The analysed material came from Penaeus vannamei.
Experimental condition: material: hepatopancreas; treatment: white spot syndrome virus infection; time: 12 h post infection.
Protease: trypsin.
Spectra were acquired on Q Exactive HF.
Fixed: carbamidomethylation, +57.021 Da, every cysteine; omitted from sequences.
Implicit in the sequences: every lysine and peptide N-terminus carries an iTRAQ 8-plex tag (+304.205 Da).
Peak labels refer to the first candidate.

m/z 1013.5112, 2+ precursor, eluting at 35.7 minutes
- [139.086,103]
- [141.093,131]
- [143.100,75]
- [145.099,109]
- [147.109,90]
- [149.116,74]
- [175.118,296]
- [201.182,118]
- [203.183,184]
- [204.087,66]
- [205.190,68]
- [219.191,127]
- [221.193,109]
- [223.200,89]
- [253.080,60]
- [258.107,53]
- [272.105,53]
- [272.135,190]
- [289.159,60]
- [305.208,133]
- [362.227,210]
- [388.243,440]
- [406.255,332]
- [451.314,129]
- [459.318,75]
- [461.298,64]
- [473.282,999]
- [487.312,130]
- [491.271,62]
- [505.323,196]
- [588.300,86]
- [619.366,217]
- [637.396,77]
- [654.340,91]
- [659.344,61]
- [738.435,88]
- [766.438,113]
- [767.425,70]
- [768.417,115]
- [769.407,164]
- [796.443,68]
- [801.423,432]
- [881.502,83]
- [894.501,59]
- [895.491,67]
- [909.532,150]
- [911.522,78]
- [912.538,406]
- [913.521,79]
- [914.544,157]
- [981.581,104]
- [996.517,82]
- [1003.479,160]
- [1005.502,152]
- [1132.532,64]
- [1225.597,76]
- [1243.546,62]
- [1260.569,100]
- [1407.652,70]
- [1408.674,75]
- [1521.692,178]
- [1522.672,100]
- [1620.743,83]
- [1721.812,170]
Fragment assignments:
| m/z | ion |
|---|---|
| 175.12 | y1 +R |
| 289.16 | y2 +N |
| 473.28 | y4 +AI |
| 588.30 | y5 +D |
| 659.34 | y6 +A |
| 801.42 | y8 +AA |
| 1003.48 | y10 +SD |
| 1132.53 | y11 +E |
| 1260.57 | y12 +Q |
| 1407.65 | y13 +F |
| 1521.69 | y14 +N |
| 1620.74 | y15 +V |
| 406.26 | b1 +T |
| 505.32 | b2 +V |
| 619.37 | b3 +N |
| 766.44 | b4 +F |
| 894.50 | b5 +Q |
| 1225.60 | b8 +ESD |
| 272.14 | y2-NH3 |
| 1243.55 | y12-NH3 |
| 487.31 | b2-H2O |
| 258.11 | internal QE |
Candidate sequences:
1. TVNFQESDAAADAINR, probability 99%
Calculated monoisotopic mass: 2025.0070 Da
Precursor error: +0.4 ppm
Backbone bonds with an ion: 12 of 15
From protein: Putative serine proteinase inhibitor (C7M84_022165, A0A3R7QNE7)
Position in protein: 113-128
Taxon: Penaeus vannamei
Neutral mass: 2025.008 Da
Residues whose order the peaks leave open: S7-D8, A13-I14